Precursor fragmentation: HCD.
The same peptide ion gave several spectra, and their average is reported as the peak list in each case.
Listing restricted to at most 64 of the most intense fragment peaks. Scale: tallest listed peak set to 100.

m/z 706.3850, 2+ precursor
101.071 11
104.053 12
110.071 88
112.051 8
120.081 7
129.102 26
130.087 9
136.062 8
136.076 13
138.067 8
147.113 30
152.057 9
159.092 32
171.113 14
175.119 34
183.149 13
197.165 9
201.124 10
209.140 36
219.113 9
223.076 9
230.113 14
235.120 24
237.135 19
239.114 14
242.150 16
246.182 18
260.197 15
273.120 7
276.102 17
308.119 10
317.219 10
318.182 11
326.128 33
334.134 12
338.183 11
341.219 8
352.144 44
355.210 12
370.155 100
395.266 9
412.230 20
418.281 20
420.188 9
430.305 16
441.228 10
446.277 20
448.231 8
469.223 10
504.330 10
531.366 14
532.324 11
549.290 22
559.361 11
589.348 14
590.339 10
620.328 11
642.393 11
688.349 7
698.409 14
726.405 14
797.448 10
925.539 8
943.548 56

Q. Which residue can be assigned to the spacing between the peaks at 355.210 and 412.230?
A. The match is glycine (G): gap 57.020, residue mass 57.021.

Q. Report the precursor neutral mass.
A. That works out to 1410.755 Da: (m/z − 1.00728) × 2.

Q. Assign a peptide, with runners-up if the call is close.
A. MTHVPLLAHGHAK (near certain, 99%)

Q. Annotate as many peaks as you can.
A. 147.113 -> y1; 355.210 -> y3; 412.230 -> y4; 549.290 -> y5; 620.328 -> y6; 943.548 -> y9; 590.339 -> y11 2+; 370.155 -> b3; 469.223 -> b4; 129.102 -> y1-H2O; 130.087 -> y1-NH3; 201.124 -> y2-NH3; 338.183 -> y3-NH3; 352.144 -> b3-H2O; 441.228 -> a4; 395.266 -> int(PLLA); 532.324 -> int(PLLAH); 589.348 -> int(PLLAHG); 104.053 -> imm(M); 110.071 -> imm(H)

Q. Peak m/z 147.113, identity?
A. m/z 147.113 is identified as y1, representing the last residue (K), charge 1+.

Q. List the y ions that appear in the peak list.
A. y1, y3, y4, y5, y6, y9 and y11.